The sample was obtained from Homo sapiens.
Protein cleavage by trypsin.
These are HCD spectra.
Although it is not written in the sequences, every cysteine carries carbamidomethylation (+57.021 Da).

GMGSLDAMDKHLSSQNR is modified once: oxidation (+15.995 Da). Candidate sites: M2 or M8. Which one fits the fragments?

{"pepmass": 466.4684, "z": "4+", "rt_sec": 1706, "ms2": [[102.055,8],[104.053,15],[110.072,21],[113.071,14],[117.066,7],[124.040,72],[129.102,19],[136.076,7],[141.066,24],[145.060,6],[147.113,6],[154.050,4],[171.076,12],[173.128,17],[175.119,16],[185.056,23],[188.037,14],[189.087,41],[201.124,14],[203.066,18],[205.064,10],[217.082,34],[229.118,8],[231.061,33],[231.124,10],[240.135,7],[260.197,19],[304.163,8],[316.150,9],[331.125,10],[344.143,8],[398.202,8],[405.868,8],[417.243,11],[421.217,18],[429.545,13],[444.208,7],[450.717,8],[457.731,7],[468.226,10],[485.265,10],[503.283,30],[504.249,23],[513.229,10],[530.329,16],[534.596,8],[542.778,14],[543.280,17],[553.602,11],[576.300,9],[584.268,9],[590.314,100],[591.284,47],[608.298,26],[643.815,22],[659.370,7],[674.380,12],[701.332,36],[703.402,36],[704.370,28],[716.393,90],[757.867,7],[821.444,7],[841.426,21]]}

Agreement with y10(2+) at 608.298, y11(2+) at 643.815 and y12(2+) at 701.332 is found for M2 but not for M8. M2 carries the modification: GM(ox)GSLDAMDKHLSSQNR.

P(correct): 0.99
Fragment annotation:
- y5, 591.284
- y12(2+), 701.332
- y6, 704.370
- y10(2+), 608.298
- b2-CH4SO, 141.066
- y4, 504.249
- y11(2+), 643.815
- y7, 841.426
- imm H, 110.072
- y7(2+), 421.217
- y9(2+) isotope, 543.280
- y1, 175.119
- imm M, 104.053
- y9(2+), 542.778
- y11(3+), 429.545
- y15(3+), 553.602
- y8(2+), 485.265
- b6-CH4SO, 513.229
- b2, 205.064
- int SLD, 316.150
- b7-CH4SO, 584.268
- y14(3+), 534.596
- y10(3+), 405.868
- b5-CH4SO, 398.202
- y13(2+), 757.867